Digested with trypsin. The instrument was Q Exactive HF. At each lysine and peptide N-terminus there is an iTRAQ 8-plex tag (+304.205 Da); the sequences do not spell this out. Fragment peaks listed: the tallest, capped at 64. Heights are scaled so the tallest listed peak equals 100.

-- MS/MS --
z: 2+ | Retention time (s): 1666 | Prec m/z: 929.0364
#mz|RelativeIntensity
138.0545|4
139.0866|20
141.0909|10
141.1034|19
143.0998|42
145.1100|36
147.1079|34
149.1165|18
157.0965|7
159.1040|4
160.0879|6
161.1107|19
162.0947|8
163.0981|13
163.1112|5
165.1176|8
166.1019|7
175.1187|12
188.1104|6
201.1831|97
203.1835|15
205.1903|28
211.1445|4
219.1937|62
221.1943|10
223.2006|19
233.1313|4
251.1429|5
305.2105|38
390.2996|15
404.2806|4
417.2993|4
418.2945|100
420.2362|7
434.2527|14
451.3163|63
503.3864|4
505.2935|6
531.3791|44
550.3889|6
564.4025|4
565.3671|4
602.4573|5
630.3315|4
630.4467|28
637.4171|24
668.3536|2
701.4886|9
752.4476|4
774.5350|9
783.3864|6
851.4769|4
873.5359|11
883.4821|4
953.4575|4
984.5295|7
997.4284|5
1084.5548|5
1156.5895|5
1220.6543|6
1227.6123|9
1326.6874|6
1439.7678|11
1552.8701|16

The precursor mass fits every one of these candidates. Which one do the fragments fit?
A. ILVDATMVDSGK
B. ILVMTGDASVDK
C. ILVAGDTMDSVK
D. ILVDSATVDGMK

C, which is ILVAGDTMDSVK.

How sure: 0.99
Ions assigned: 305.2105 -> tag ion, 390.2996 -> a1, 418.2945 -> b1, 451.3163 -> y1, 503.3864 -> a2, 531.3791 -> b2, 550.3889 -> y2, 602.4573 -> a3, 630.4467 -> b3, 637.4171 -> y3, 701.4886 -> b4, 752.4476 -> y4, 873.5359 -> b6, 883.4821 -> y5, 984.5295 -> y6, 1156.5895 -> y8, 1220.6543 -> b9, 1227.6123 -> y9, 1326.6874 -> y10, 1439.7678 -> y11